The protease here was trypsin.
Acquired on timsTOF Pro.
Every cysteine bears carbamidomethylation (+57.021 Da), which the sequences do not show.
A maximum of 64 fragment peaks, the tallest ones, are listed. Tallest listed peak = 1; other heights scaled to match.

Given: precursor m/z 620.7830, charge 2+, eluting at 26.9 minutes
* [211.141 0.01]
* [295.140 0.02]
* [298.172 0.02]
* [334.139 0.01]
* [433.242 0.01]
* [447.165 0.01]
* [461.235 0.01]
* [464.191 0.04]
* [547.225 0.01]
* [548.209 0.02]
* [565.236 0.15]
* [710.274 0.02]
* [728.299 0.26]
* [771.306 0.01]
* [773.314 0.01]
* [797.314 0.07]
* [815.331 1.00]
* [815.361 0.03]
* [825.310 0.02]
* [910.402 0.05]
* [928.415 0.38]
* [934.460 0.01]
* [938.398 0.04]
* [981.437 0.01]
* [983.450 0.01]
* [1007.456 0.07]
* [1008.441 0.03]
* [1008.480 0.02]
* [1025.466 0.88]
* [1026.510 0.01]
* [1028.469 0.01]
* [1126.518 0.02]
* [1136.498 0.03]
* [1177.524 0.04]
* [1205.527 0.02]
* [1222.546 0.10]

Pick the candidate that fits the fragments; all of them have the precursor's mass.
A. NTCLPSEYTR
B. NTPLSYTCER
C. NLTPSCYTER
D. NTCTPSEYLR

Answer: B, NTPLSYTCER. How many b and y ions match? 2 for A, 7 for B, 3 for C and 2 for D.

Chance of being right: 99%
Peak identities:
211.141,int PL
295.140,b3-H2O
298.172,int PLS
447.165,y3-NH3
461.235,int PLSY
464.191,y3
547.225,y4-H2O
548.209,y4-NH3
565.236,y4
728.299,y5
797.314,y6-H2O
815.331,y6
910.402,y7-H2O
928.415,y7
1007.456,y8-H2O
1008.441,y8-NH3
1025.466,y8
1126.518,y9